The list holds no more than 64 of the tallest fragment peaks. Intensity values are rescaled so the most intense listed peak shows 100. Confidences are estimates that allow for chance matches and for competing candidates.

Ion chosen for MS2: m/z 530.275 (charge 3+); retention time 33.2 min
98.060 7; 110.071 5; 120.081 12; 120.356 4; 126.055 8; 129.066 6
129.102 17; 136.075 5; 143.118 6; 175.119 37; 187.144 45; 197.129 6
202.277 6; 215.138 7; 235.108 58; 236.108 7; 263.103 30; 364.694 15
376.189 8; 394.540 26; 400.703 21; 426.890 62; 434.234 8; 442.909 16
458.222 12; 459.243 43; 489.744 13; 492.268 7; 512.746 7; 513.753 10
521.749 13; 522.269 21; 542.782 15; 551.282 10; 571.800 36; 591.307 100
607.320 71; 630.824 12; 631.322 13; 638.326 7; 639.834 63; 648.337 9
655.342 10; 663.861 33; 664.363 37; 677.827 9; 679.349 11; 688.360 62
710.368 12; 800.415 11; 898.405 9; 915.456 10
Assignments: y1 +R = 175.119, y6 = 800.415, y6 2+ = 400.703, y7 2+ +D = 458.222, y8 2+ +K = 522.269, y9 2+ +V = 571.800, y10 2+ +A = 607.320, y11 2+ +L = 663.861, y11 3+ = 442.909, b2 +DF = 263.103, b3 +L = 376.189, y7-NH3 = 898.405, y8-NH3 2+ = 513.753, y11-NH3 2+ = 655.342, a2 = 235.108, immonium F = 120.081, y11 2+ 13C = 664.363
Putative peptide: DFLAVKDEENPRR (confidence 99%)
PTMs: none | Elemental formula: C68H109N21O23 | Matched intensity: 40% | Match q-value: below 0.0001 | Protein match: Uncharacterized protein (TGME49_243460, S8FA25) | Protein's organism: Toxoplasma gondii | Neutral mass: 1587.803 Da

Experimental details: The sample is from Toxoplasma gondii ME49. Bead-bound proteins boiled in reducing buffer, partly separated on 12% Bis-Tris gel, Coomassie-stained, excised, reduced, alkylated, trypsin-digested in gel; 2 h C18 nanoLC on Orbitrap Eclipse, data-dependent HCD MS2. Recorded for this sample: strain: ME49; extract: in-gel tryptic digest. Digestion: trypsin. What were the spectra measured on? Orbitrap Eclipse.